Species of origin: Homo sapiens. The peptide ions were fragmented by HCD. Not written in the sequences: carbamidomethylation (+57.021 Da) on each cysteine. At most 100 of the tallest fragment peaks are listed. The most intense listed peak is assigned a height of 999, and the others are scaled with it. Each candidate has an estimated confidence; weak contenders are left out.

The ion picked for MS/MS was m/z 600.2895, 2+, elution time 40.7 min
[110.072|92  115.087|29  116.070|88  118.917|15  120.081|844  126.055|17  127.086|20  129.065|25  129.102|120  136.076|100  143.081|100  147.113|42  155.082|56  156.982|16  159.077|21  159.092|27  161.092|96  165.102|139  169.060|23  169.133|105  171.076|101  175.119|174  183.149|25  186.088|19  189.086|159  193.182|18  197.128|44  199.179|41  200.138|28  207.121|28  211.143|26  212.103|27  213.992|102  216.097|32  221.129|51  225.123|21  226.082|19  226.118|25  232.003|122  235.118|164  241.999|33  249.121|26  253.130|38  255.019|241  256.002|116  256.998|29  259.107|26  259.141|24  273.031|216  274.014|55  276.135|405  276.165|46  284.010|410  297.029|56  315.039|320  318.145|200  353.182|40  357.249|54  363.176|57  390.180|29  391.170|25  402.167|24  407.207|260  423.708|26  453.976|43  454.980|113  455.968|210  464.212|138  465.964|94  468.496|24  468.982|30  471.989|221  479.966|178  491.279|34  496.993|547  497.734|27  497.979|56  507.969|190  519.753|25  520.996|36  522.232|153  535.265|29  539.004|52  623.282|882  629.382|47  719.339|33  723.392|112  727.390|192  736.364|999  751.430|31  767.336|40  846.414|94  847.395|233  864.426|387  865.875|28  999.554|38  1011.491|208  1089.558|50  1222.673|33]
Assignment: STFQITDMTR
Match confidence: confident
Mods: none
Molecular formula: C50H82N14O18S
Precursor error: -0.6 ppm
Explained intensity: 48%
Organism: Homo sapiens
Measured neutral mass: 1198.564 Da
Order not shown by the fragments: S1-T2
Peak identities: [(175.119, "y1"), (276.165, "y2"), (407.207, "y3"), (522.232, "y4"), (623.282, "y5"), (736.364, "y6"), (864.426, "y7"), (1011.491, "y8"), (189.086, "b2"), (464.212, "b4"), (259.141, "y2-NH3"), (390.180, "y3-NH3"), (719.339, "y6-NH3"), (846.414, "y7-H2O"), (847.395, "y7-NH3"), (423.708, "y7-H2O^2"), (497.734, "y8-NH3^2"), (171.076, "b2-H2O"), (318.145, "b3-H2O"), (161.092, "a2"), (221.129, "int TF-CO"), (249.121, "int TF"), (276.135, "int FQ"), (120.081, "immonium F")]